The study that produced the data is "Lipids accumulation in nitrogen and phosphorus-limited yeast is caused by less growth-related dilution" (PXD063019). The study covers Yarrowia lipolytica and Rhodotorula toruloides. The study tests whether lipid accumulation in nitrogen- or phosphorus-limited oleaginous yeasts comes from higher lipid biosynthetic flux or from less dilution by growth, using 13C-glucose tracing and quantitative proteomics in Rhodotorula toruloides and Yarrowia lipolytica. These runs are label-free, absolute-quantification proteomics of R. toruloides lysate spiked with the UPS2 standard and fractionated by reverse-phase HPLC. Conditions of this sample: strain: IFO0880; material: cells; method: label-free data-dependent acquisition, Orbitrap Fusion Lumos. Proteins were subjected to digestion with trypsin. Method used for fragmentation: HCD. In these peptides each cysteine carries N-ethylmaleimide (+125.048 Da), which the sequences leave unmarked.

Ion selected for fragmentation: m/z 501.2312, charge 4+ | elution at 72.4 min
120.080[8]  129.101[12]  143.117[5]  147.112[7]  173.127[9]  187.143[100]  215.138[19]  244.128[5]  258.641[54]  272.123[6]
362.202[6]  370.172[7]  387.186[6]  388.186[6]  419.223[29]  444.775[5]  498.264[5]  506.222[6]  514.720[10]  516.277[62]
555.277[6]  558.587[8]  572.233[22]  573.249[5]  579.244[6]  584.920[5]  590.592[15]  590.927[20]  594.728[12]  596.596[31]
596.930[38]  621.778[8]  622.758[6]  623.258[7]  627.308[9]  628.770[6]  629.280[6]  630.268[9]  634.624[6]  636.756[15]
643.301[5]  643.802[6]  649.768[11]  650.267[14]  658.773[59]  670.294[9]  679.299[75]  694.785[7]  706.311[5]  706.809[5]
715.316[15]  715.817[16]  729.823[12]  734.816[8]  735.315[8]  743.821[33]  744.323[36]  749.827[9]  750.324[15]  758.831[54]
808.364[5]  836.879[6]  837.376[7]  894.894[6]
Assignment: TLDGVSIGNSLFDEPGSQK + a calcium ion in place of two protons (+37.947 Da) (site open)
ID confidence: 90%
Assignments: a2 at 187.143 | y5 at 516.277 | y12++ at 658.773 | y5++ at 258.641 | y14++ at 758.831 | y4 at 419.223 | b2 at 215.138 | y13++ 13C at 715.817 | y13++ at 715.316 | y14-NH3++ at 750.324 | y12-NH3++ at 650.267 | y1-H2O at 129.101 | y12-H2O++ at 649.768 | y11++ at 630.268 | y14-H2O++ at 749.827 | y6-H2O at 627.308 | Imm-F at 120.080 | y16++ 13C at 837.376 | y1 at 147.112 | int PGSQ at 370.172 | y16++ at 836.879 | b6-H2O at 555.277 | y3 at 362.202 | int DGV at 272.123 | b4 at 387.186 | y5-H2O at 498.264 | int GVS at 244.128 | y15++ at 808.364 | y13-NH3++ at 706.809 | y13-H2O++ at 706.311